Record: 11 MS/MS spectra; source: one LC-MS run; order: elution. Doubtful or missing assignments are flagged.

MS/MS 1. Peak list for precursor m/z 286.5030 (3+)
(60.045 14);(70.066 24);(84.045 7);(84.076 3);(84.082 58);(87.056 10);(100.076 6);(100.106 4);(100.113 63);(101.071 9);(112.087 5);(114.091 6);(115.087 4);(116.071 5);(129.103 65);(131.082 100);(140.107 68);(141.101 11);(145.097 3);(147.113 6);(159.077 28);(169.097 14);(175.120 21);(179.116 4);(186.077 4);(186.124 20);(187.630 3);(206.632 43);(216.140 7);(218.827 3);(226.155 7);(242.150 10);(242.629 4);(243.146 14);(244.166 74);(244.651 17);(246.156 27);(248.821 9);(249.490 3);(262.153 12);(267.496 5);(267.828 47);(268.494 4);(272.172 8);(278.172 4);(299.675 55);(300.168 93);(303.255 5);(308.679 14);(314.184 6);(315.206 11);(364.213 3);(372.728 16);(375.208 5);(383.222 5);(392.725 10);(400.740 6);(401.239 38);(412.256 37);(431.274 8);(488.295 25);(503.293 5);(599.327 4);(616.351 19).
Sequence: GK[Propionyl]QGGKAR, 0.90
Mods: propionylation on K2
Precursor mass error: -0.8 ppm
Share of listed intensity explained: 30%
Identified fragments:
(60.045 14) <?>;(70.066 24) <?>;(84.045 7) <immonium Q-NH3>;(84.076 3) <?>;(84.082 58) <immonium K-NH3>;(87.056 10) <?>;(100.076 6) <?>;(100.106 4) <?>;(100.113 63) <?>;(101.071 9) <immonium Q>;(112.087 5) <immonium R-NH3>;(114.091 6) <?>;(115.087 4) <?>;(116.071 5) <?>;(129.103 65) <?>;(131.082 100) <?>;(140.107 68) <?>;(141.101 11) <?>;(145.097 3) <?>;(147.113 6) <?>;(159.077 28) <?>;(169.097 14) <?>;(175.120 21) <y1>;(179.116 4) <y3-NH3^2+>;(186.077 4) <?>;(186.124 20) <?>;(187.630 3) <y3^2+>;(206.632 43) <?>;(216.140 7) <y4^2+>;(218.827 3) <?>;(226.155 7) <?>;(242.150 10) <b2>;(242.629 4) <b5^2+>;(243.146 14) <internal-GGK>;(244.166 74) <?>;(244.651 17) <y5^2+>;(246.156 27) <y2>;(248.821 9) <?>;(249.490 3) <?>;(262.153 12) <?>;(267.496 5) <y7^3+>;(267.828 47) <?>;(268.494 4) <?>;(272.172 8) <?>;(278.172 4) <?>;(299.675 55) <?>;(300.168 93) <y6-NH3^2+>;(303.255 5) <?>;(308.679 14) <y6^2+>;(314.184 6) <internal-GGKA>;(315.206 11) <?>;(364.213 3) <?>;(372.728 16) <?>;(375.208 5) <?>;(383.222 5) <?>;(392.725 10) <?>;(400.740 6) <y7^2+>;(401.239 38) <?>;(412.256 37) <?>;(431.274 8) <y4>;(488.295 25) <y5>;(503.293 5) <?>;(599.327 4) <y6-NH3>;(616.351 19) <y6>.

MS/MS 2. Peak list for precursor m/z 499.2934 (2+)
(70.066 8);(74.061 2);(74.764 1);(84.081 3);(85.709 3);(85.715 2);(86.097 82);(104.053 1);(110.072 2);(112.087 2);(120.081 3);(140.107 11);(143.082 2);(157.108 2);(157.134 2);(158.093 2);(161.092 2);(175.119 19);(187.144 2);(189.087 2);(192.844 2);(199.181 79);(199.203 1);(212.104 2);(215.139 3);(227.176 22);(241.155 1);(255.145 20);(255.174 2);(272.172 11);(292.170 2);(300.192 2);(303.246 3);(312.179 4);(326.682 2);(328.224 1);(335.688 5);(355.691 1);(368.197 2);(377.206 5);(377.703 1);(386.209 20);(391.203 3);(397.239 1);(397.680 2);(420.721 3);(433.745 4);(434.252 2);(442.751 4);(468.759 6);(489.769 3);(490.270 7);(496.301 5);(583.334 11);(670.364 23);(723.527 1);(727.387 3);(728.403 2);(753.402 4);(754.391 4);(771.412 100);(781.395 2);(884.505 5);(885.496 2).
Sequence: LITSSK[Propionyl]HR, 0.90
Mods: propionylation on K6
Precursor mass error: +0.6 ppm
Share of listed intensity explained: 76%
Organism: Homo sapiens
Identified fragments:
(70.066 8) <?>;(74.061 2) <immonium T>;(74.764 1) <?>;(84.081 3) <?>;(85.709 3) <?>;(85.715 2) <?>;(86.097 82) <immonium L/I>;(104.053 1) <?>;(110.072 2) <immonium H>;(112.087 2) <immonium R-NH3>;(120.081 3) <?>;(140.107 11) <?>;(143.082 2) <?>;(157.108 2) <y1-H2O>;(157.134 2) <?>;(158.093 2) <y1-NH3>;(161.092 2) <internal-TS-CO>;(175.119 19) <y1>;(187.144 2) <internal-IT-CO>;(189.087 2) <internal-TS>;(192.844 2) <?>;(199.181 79) <a2>;(199.203 1) <?>;(212.104 2) <?>;(215.139 3) <internal-IT>;(227.176 22) <b2>;(241.155 1) <?>;(255.145 20) <?>;(255.174 2) <?>;(272.172 11) <?>;(292.170 2) <y4^2+>;(300.192 2) <?>;(303.246 3) <?>;(312.179 4) <y2>;(326.682 2) <y5-H2O^2+>;(328.224 1) <b3>;(335.688 5) <y5^2+>;(355.691 1) <?>;(368.197 2) <?>;(377.206 5) <y6-H2O^2+>;(377.703 1) <?>;(386.209 20) <y6^2+>;(391.203 3) <?>;(397.239 1) <?>;(397.680 2) <?>;(420.721 3) <?>;(433.745 4) <y7-H2O^2+>;(434.252 2) <?>;(442.751 4) <y7^2+>;(468.759 6) <?>;(489.769 3) <?>;(490.270 7) <?>;(496.301 5) <y3>;(583.334 11) <y4>;(670.364 23) <y5>;(723.527 1) <?>;(727.387 3) <?>;(728.403 2) <?>;(753.402 4) <y6-H2O>;(754.391 4) <y6-NH3>;(771.412 100) <y6>;(781.395 2) <?>;(884.505 5) <?>;(885.496 2) <?>.

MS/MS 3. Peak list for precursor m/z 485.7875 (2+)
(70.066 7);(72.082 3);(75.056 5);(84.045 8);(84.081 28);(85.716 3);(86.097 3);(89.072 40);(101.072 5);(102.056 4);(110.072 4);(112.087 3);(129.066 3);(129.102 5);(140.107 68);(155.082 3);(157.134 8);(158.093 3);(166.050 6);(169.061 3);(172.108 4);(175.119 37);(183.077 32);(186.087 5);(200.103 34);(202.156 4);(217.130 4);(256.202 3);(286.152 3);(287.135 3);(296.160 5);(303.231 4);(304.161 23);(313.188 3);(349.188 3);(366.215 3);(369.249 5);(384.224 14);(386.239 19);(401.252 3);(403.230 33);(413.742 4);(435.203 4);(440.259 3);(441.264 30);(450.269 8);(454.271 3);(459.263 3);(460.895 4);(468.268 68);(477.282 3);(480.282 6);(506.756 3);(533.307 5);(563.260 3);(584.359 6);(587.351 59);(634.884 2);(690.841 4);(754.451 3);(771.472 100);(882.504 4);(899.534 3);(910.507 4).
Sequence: AQK[Propionyl]K[Propionyl]VER, 0.90
Mods: propionylation on K3 and propionylation on K4
Precursor mass error: -0.3 ppm
Share of listed intensity explained: 57%
Identified fragments:
(70.066 7) <?>;(72.082 3) <immonium V>;(75.056 5) <?>;(84.045 8) <immonium E-H2O>;(84.081 28) <?>;(85.716 3) <?>;(86.097 3) <?>;(89.072 40) <?>;(101.072 5) <immonium Q>;(102.056 4) <immonium E>;(110.072 4) <?>;(112.087 3) <immonium R-NH3>;(129.066 3) <?>;(129.102 5) <?>;(140.107 68) <?>;(155.082 3) <?>;(157.134 8) <?>;(158.093 3) <y1-NH3>;(166.050 6) <?>;(169.061 3) <?>;(172.108 4) <a2>;(175.119 37) <y1>;(183.077 32) <b2-NH3>;(186.087 5) <?>;(200.103 34) <b2>;(202.156 4) <?>;(217.130 4) <?>;(256.202 3) <?>;(286.152 3) <y2-H2O>;(287.135 3) <y2-NH3>;(296.160 5) <?>;(303.231 4) <?>;(304.161 23) <y2>;(313.188 3) <internal-QK[Propionyl]>;(349.188 3) <?>;(366.215 3) <b3-H2O>;(369.249 5) <internal-K[Propionyl]K[Propionyl]>;(384.224 14) <b3>;(386.239 19) <y5^2+>;(401.252 3) <?>;(403.230 33) <y3>;(413.742 4) <?>;(435.203 4) <?>;(440.259 3) <?>;(441.264 30) <y6-H2O^2+>;(450.269 8) <y6^2+>;(454.271 3) <?>;(459.263 3) <?>;(460.895 4) <?>;(468.268 68) <?>;(477.282 3) <?>;(480.282 6) <?>;(506.756 3) <?>;(533.307 5) <?>;(563.260 3) <?>;(584.359 6) <?>;(587.351 59) <y4>;(634.884 2) <?>;(690.841 4) <?>;(754.451 3) <y5-NH3>;(771.472 100) <y5>;(882.504 4) <y6-NH3>;(899.534 3) <y6>;(910.507 4) <?>.

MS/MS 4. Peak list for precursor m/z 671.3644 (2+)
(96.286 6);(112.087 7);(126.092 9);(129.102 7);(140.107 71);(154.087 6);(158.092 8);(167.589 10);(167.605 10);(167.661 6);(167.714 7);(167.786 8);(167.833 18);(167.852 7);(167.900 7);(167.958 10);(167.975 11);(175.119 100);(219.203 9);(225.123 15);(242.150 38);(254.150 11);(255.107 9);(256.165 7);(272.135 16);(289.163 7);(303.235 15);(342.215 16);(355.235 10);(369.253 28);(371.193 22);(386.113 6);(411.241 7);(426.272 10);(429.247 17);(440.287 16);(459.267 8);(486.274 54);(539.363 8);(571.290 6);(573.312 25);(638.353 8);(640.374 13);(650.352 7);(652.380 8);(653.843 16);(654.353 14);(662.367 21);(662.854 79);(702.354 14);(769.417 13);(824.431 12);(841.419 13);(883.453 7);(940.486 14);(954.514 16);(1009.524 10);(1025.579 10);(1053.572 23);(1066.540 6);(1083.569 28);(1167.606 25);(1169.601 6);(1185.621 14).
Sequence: GK[Propionyl]ELRENGINR, 0.90
Mods: propionylation on K2
Precursor mass error: -1.4 ppm
Share of listed intensity explained: 55%
Organism: Homo sapiens
Identified fragments:
(96.286 6) <?>;(112.087 7) <immonium R-NH3>;(126.092 9) <?>;(129.102 7) <?>;(140.107 71) <?>;(154.087 6) <?>;(158.092 8) <y1-NH3>;(167.589 10) <?>;(167.605 10) <?>;(167.661 6) <?>;(167.714 7) <?>;(167.786 8) <?>;(167.833 18) <?>;(167.852 7) <?>;(167.900 7) <?>;(167.958 10) <?>;(167.975 11) <?>;(175.119 100) <y1>;(219.203 9) <?>;(225.123 15) <b2-NH3>;(242.150 38) <b2>;(254.150 11) <?>;(255.107 9) <?>;(256.165 7) <?>;(272.135 16) <y2-NH3>;(289.163 7) <y2>;(303.235 15) <?>;(342.215 16) <?>;(355.235 10) <?>;(369.253 28) <?>;(371.193 22) <b3>;(386.113 6) <?>;(411.241 7) <?>;(426.272 10) <?>;(429.247 17) <?>;(440.287 16) <?>;(459.267 8) <y4>;(486.274 54) <y8^2+>;(539.363 8) <?>;(571.290 6) <?>;(573.312 25) <y5>;(638.353 8) <?>;(640.374 13) <b5>;(650.352 7) <?>;(652.380 8) <?>;(653.843 16) <?>;(654.353 14) <?>;(662.367 21) <p-H2O^2+>;(662.854 79) <p-NH3^2+>;(702.354 14) <y6>;(769.417 13) <b6>;(824.431 12) <?>;(841.419 13) <y7-NH3>;(883.453 7) <b7>;(940.486 14) <b8>;(954.514 16) <y8-NH3>;(1009.524 10) <?>;(1025.579 10) <a9>;(1053.572 23) <b9>;(1066.540 6) <?>;(1083.569 28) <y9-NH3>;(1167.606 25) <b10>;(1169.601 6) <?>;(1185.621 14) <?>.

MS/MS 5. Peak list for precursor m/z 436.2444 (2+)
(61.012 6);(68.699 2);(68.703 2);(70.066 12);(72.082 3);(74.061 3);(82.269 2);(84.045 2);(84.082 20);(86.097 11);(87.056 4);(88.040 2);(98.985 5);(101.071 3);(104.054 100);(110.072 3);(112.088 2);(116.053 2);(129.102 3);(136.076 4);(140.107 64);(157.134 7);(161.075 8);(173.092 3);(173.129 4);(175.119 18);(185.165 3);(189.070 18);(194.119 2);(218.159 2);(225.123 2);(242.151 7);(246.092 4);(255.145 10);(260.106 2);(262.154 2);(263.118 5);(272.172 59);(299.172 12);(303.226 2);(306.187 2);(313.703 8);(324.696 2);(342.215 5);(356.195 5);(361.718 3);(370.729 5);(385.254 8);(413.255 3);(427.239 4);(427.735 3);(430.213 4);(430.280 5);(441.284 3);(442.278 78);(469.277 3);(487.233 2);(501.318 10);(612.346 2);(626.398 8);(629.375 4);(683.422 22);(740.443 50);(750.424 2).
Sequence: MGGK[Propionyl]GIPR, 0.90
Mods: propionylation on K4
Precursor mass error: -0.4 ppm
Share of listed intensity explained: 70%
Organism: Homo sapiens
Identified fragments:
(61.012 6) <?>;(68.699 2) <?>;(68.703 2) <?>;(70.066 12) <immonium P>;(72.082 3) <?>;(74.061 3) <?>;(82.269 2) <?>;(84.045 2) <?>;(84.082 20) <?>;(86.097 11) <immonium L/I>;(87.056 4) <?>;(88.040 2) <?>;(98.985 5) <?>;(101.071 3) <?>;(104.054 100) <immonium M>;(110.072 3) <?>;(112.088 2) <immonium R-NH3>;(116.053 2) <?>;(129.102 3) <?>;(136.076 4) <?>;(140.107 64) <?>;(157.134 7) <?>;(161.075 8) <a2>;(173.092 3) <?>;(173.129 4) <?>;(175.119 18) <y1>;(185.165 3) <?>;(189.070 18) <b2>;(194.119 2) <?>;(218.159 2) <?>;(225.123 2) <?>;(242.151 7) <internal-GK[Propionyl]>;(246.092 4) <b3>;(255.145 10) <y2-NH3>;(260.106 2) <?>;(262.154 2) <?>;(263.118 5) <?>;(272.172 59) <y2>;(299.172 12) <internal-GGK[Propionyl]>;(303.226 2) <?>;(306.187 2) <?>;(313.703 8) <y5^2+>;(324.696 2) <?>;(342.215 5) <y6^2+>;(356.195 5) <internal-GGK[Propionyl]G>;(361.718 3) <?>;(370.729 5) <y7^2+>;(385.254 8) <y3>;(413.255 3) <?>;(427.239 4) <p-H2O^2+>;(427.735 3) <p-NH3^2+>;(430.213 4) <b4>;(430.280 5) <?>;(441.284 3) <?>;(442.278 78) <y4>;(469.277 3) <?>;(487.233 2) <b5>;(501.318 10) <?>;(612.346 2) <?>;(626.398 8) <y5>;(629.375 4) <?>;(683.422 22) <y6>;(740.443 50) <y7>;(750.424 2) <?>.

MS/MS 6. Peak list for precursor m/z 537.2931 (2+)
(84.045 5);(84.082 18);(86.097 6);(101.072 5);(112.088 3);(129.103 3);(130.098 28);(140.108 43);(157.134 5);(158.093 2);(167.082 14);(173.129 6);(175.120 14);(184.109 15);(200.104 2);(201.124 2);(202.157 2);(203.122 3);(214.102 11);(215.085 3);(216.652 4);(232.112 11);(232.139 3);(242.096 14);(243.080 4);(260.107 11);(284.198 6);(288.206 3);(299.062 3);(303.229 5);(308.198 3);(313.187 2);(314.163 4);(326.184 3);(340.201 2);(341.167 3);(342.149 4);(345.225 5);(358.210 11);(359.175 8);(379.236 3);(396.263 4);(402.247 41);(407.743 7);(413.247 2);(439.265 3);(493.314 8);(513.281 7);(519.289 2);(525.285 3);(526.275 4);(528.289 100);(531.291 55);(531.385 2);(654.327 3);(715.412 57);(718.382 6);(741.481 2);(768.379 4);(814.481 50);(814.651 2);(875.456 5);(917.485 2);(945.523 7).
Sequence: QMVK[Propionyl]EGGIR, 0.90
Mods: propionylation on K4
Precursor mass error: +1.6 ppm
Share of listed intensity explained: 67%
Organism: Homo sapiens
Identified fragments:
(84.045 5) <immonium E-H2O>;(84.082 18) <?>;(86.097 6) <immonium L/I>;(101.072 5) <a1>;(112.088 3) <immonium R-NH3>;(129.103 3) <?>;(130.098 28) <?>;(140.108 43) <?>;(157.134 5) <?>;(158.093 2) <y1-NH3>;(167.082 14) <?>;(173.129 6) <?>;(175.120 14) <y1>;(184.109 15) <?>;(200.104 2) <?>;(201.124 2) <?>;(202.157 2) <?>;(203.122 3) <?>;(214.102 11) <?>;(215.085 3) <?>;(216.652 4) <?>;(232.112 11) <a2>;(232.139 3) <?>;(242.096 14) <b2-H2O>;(243.080 4) <b2-NH3>;(260.107 11) <b2>;(284.198 6) <internal-VK[Propionyl]>;(288.206 3) <y2>;(299.062 3) <?>;(303.229 5) <?>;(308.198 3) <?>;(313.187 2) <?>;(314.163 4) <?>;(326.184 3) <?>;(340.201 2) <?>;(341.167 3) <b3-H2O>;(342.149 4) <b3-NH3>;(345.225 5) <y3>;(358.210 11) <y6^2+>;(359.175 8) <b3>;(379.236 3) <?>;(396.263 4) <?>;(402.247 41) <y4>;(407.743 7) <y7^2+>;(413.247 2) <?>;(439.265 3) <?>;(493.314 8) <?>;(513.281 7) <y5-H2O>;(519.289 2) <?>;(525.285 3) <b4-H2O>;(526.275 4) <b4-NH3>;(528.289 100) <p-H2O^2+>;(531.291 55) <y5>;(531.385 2) <?>;(654.327 3) <b5-H2O>;(715.412 57) <y6>;(718.382 6) <?>;(741.481 2) <?>;(768.379 4) <b7-H2O>;(814.481 50) <y7>;(814.651 2) <?>;(875.456 5) <?>;(917.485 2) <?>;(945.523 7) <y8>.

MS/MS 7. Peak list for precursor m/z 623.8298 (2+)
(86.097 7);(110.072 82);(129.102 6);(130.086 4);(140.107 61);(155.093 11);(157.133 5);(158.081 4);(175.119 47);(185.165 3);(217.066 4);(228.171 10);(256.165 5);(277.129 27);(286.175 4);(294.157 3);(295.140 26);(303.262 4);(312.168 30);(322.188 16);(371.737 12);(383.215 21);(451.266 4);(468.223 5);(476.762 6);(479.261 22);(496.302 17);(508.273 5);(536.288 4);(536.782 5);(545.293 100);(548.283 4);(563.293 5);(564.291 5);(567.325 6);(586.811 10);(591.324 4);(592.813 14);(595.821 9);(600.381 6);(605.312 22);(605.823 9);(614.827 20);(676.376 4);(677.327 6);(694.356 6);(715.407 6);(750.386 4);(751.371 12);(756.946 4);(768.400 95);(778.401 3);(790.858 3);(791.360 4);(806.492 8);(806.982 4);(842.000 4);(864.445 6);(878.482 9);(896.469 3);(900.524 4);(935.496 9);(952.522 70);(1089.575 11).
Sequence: unidentified

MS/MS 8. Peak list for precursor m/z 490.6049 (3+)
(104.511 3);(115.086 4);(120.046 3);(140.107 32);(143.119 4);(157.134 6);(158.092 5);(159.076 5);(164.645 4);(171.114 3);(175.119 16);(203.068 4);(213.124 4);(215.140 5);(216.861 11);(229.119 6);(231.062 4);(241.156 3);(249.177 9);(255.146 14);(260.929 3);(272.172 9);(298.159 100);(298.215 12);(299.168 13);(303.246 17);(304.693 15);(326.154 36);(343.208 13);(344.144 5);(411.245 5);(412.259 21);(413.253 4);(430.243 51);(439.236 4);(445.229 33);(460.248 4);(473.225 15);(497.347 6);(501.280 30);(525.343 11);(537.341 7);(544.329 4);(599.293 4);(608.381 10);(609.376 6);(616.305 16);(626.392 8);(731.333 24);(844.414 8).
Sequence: LK[Propionyl]NITLDDASAPR, 0.90
Mods: propionylation on K2
Precursor mass error: +2.9 ppm
Share of listed intensity explained: 47%
Organism: Homo sapiens
Identified fragments:
(104.511 3) <?>;(115.086 4) <?>;(120.046 3) <?>;(140.107 32) <?>;(143.119 4) <?>;(157.134 6) <?>;(158.092 5) <y1-NH3>;(159.076 5) <internal-AS>;(164.645 4) <?>;(171.114 3) <?>;(175.119 16) <y1>;(203.068 4) <internal-DD-CO>;(213.124 4) <?>;(215.140 5) <internal-IT>;(216.861 11) <?>;(229.119 6) <internal-LD>;(231.062 4) <internal-DD>;(241.156 3) <?>;(249.177 9) <?>;(255.146 14) <y2-NH3>;(260.929 3) <?>;(272.172 9) <y2>;(298.159 100) <?>;(298.215 12) <b2>;(299.168 13) <?>;(303.246 17) <?>;(304.693 15) <b5-H2O^2+>;(326.154 36) <?>;(343.208 13) <y3>;(344.144 5) <internal-LDD>;(411.245 5) <?>;(412.259 21) <b3>;(413.253 4) <?>;(430.243 51) <y4>;(439.236 4) <?>;(445.229 33) <?>;(460.248 4) <?>;(473.225 15) <?>;(497.347 6) <a4>;(501.280 30) <y5>;(525.343 11) <b4>;(537.341 7) <?>;(544.329 4) <?>;(599.293 4) <?>;(608.381 10) <b5-H2O>;(609.376 6) <?>;(616.305 16) <y6>;(626.392 8) <b5>;(731.333 24) <y7>;(844.414 8) <y8>.

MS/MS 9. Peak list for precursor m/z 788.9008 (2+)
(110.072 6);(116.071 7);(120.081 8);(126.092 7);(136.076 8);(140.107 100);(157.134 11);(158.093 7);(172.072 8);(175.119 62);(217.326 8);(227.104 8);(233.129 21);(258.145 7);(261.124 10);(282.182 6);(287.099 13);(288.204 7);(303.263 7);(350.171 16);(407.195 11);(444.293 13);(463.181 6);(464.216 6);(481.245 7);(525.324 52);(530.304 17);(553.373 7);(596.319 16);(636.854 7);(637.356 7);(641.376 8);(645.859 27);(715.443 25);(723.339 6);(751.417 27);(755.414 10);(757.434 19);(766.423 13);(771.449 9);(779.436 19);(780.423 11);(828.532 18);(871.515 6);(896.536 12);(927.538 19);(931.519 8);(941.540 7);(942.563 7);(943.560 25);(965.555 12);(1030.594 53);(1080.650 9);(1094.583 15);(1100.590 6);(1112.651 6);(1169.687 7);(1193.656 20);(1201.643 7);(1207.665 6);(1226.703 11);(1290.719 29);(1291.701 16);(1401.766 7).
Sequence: GGGDPYSDLSK[Propionyl]GVLR, 0.90
Mods: propionylation on K11
Precursor mass error: -1.4 ppm
Share of listed intensity explained: 35%
Organism: Homo sapiens
Identified fragments:
(110.072 6) <?>;(116.071 7) <?>;(120.081 8) <?>;(126.092 7) <?>;(136.076 8) <immonium Y>;(140.107 100) <?>;(157.134 11) <?>;(158.093 7) <y1-NH3>;(172.072 8) <b3>;(175.119 62) <y1>;(217.326 8) <?>;(227.104 8) <?>;(233.129 21) <?>;(258.145 7) <?>;(261.124 10) <?>;(282.182 6) <?>;(287.099 13) <b4>;(288.204 7) <y2>;(303.263 7) <?>;(350.171 16) <?>;(407.195 11) <?>;(444.293 13) <y4>;(463.181 6) <internal-DPYS>;(464.216 6) <?>;(481.245 7) <?>;(525.324 52) <?>;(530.304 17) <?>;(553.373 7) <?>;(596.319 16) <?>;(636.854 7) <y11-H2O^2+>;(637.356 7) <y11-H2O^2+ iso1>;(641.376 8) <?>;(645.859 27) <y11^2+>;(715.443 25) <y6>;(723.339 6) <?>;(751.417 27) <?>;(755.414 10) <?>;(757.434 19) <?>;(766.423 13) <?>;(771.449 9) <?>;(779.436 19) <?>;(780.423 11) <?>;(828.532 18) <y7>;(871.515 6) <?>;(896.536 12) <?>;(927.538 19) <?>;(931.519 8) <?>;(941.540 7) <?>;(942.563 7) <?>;(943.560 25) <y8>;(965.555 12) <?>;(1030.594 53) <y9>;(1080.650 9) <?>;(1094.583 15) <?>;(1100.590 6) <?>;(1112.651 6) <?>;(1169.687 7) <?>;(1193.656 20) <y10>;(1201.643 7) <?>;(1207.665 6) <?>;(1226.703 11) <?>;(1290.719 29) <y11>;(1291.701 16) <?>;(1401.766 7) <?>.

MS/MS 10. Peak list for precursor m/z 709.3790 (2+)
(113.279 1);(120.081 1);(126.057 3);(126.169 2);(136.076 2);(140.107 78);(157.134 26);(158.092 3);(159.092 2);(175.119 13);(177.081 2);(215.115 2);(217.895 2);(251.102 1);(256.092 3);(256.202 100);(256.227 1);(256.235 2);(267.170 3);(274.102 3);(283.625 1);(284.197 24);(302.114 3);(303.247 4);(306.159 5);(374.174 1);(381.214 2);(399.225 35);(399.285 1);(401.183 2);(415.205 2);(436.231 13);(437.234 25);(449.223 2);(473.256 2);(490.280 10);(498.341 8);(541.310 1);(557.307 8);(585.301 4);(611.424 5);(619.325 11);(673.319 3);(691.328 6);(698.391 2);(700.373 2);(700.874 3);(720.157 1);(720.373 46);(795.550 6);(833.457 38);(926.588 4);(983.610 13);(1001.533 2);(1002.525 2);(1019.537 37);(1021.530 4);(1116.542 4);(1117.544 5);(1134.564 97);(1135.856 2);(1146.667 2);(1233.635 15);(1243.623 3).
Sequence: K[Propionyl]VDWLTEK[Propionyl]MR, 0.85; or something else, 0.15
Mods: propionylation on K1 and propionylation on K8
Precursor mass error: -0.1 ppm
Share of listed intensity explained: 70%
Organism: Homo sapiens
Identified fragments:
(113.279 1) <?>;(120.081 1) <?>;(126.057 3) <?>;(126.169 2) <?>;(136.076 2) <?>;(140.107 78) <?>;(157.134 26) <a1>;(158.092 3) <y1-NH3>;(159.092 2) <immonium W>;(175.119 13) <y1>;(177.081 2) <?>;(215.115 2) <?>;(217.895 2) <?>;(251.102 1) <?>;(256.092 3) <?>;(256.202 100) <a2>;(256.227 1) <?>;(256.235 2) <?>;(267.170 3) <b2-NH3>;(274.102 3) <?>;(283.625 1) <?>;(284.197 24) <b2>;(302.114 3) <internal-DW>;(303.247 4) <?>;(306.159 5) <y2>;(374.174 1) <?>;(381.214 2) <b3-H2O>;(399.225 35) <b3>;(399.285 1) <?>;(401.183 2) <internal-VDW>;(415.205 2) <?>;(436.231 13) <?>;(437.234 25) <?>;(449.223 2) <?>;(473.256 2) <y3-NH3>;(490.280 10) <y3>;(498.341 8) <?>;(541.310 1) <?>;(557.307 8) <a4>;(585.301 4) <b4>;(611.424 5) <?>;(619.325 11) <y4>;(673.319 3) <?>;(691.328 6) <?>;(698.391 2) <b5>;(700.373 2) <p-H2O^2+>;(700.874 3) <p-NH3^2+>;(720.157 1) <?>;(720.373 46) <y5>;(795.550 6) <?>;(833.457 38) <y6>;(926.588 4) <?>;(983.610 13) <?>;(1001.533 2) <y7-H2O>;(1002.525 2) <?>;(1019.537 37) <y7>;(1021.530 4) <?>;(1116.542 4) <?>;(1117.544 5) <y8-NH3>;(1134.564 97) <y8>;(1135.856 2) <?>;(1146.667 2) <?>;(1233.635 15) <y9>;(1243.623 3) <?>.

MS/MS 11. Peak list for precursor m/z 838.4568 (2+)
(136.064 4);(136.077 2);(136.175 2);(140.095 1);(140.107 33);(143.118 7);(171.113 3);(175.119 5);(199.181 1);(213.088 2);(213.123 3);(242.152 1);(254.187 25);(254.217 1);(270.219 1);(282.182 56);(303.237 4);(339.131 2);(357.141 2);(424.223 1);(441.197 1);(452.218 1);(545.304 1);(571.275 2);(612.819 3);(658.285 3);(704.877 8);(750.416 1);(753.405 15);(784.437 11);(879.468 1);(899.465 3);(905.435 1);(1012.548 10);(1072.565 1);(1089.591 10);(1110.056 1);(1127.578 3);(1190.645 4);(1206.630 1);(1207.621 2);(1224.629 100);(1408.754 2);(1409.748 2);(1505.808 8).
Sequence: AVPK[Propionyl]PDLDSYVFLR, 0.90
Mods: propionylation on K4
Precursor mass error: +0.6 ppm
Share of listed intensity explained: 75%
Organism: Homo sapiens
Identified fragments:
(136.064 4) <?>;(136.077 2) <immonium Y>;(136.175 2) <?>;(140.095 1) <?>;(140.107 33) <?>;(143.118 7) <a2>;(171.113 3) <b2>;(175.119 5) <y1>;(199.181 1) <?>;(213.088 2) <internal-PD>;(213.123 3) <?>;(242.152 1) <?>;(254.187 25) <internal-PK[Propionyl]-CO>;(254.217 1) <?>;(270.219 1) <?>;(282.182 56) <internal-PK[Propionyl]>;(303.237 4) <?>;(339.131 2) <?>;(357.141 2) <?>;(424.223 1) <?>;(441.197 1) <internal-PDLD>;(452.218 1) <?>;(545.304 1) <?>;(571.275 2) <?>;(612.819 3) <y10^2+>;(658.285 3) <?>;(704.877 8) <y11^2+>;(750.416 1) <?>;(753.405 15) <y12^2+>;(784.437 11) <y6>;(879.468 1) <?>;(899.465 3) <y7>;(905.435 1) <?>;(1012.548 10) <y8>;(1072.565 1) <?>;(1089.591 10) <?>;(1110.056 1) <?>;(1127.578 3) <y9>;(1190.645 4) <?>;(1206.630 1) <?>;(1207.621 2) <?>;(1224.629 100) <y10>;(1408.754 2) <y11>;(1409.748 2) <y11 iso1>;(1505.808 8) <y12>.

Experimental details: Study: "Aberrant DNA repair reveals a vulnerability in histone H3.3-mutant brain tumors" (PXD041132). Derived from Homo sapiens. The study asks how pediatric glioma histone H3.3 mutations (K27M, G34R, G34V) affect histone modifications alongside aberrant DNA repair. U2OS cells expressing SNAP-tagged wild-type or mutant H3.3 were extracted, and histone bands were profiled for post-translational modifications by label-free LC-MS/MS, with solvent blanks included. Experimental condition: strain: U2OS; material: cells (histone gel bands from total extract). Digested with trypsin. Instrument used: Q Exactive HF. Fragmentation used: HCD.